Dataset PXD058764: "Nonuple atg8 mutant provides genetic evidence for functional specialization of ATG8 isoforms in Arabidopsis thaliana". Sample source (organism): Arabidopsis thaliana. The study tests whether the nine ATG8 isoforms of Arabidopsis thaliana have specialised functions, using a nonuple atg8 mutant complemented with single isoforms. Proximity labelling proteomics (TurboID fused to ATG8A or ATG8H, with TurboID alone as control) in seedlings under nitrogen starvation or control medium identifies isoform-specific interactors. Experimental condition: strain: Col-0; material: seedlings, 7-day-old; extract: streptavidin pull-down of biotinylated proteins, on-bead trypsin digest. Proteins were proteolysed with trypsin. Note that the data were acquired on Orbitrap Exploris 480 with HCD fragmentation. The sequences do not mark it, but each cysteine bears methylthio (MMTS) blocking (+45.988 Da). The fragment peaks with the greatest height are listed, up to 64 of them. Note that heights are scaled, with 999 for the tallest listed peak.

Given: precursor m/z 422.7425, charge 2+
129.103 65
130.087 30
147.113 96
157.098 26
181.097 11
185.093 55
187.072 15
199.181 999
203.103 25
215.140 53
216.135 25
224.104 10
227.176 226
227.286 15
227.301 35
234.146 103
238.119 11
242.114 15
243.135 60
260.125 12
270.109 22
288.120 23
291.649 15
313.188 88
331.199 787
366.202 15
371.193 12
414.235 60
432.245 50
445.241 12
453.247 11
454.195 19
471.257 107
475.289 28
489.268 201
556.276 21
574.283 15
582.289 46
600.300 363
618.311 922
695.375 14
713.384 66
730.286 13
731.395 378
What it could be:
  LLEGTPSK (prob. 99%)
Chemical formula: C37H65N9O13; Mass error: +0.3 ppm; Cleavages seen: 7 of 7; Measured neutral mass: 843.470 Da; Order not shown by the fragments: none
Fragment ions: y1-H2O at 129.103; y1-NH3 at 130.087; y1 at 147.113; internal PS-CO at 157.098; internal PS at 185.093; internal EG at 187.072; a2 at 199.181; internal LE-CO at 215.140; y2-H2O at 216.135; b2 at 227.176; y2 at 234.146; internal LE at 243.135; internal EGT-H2O at 270.109; internal EGT at 288.120; y3-H2O at 313.188; y3 at 331.199; y7^2 at 366.202; y4-H2O at 414.235; y4 at 432.245; y5-H2O at 471.257; y5 at 489.268; y6-H2O at 600.300; y6 at 618.311; y7-H2O at 713.384; y7 at 731.395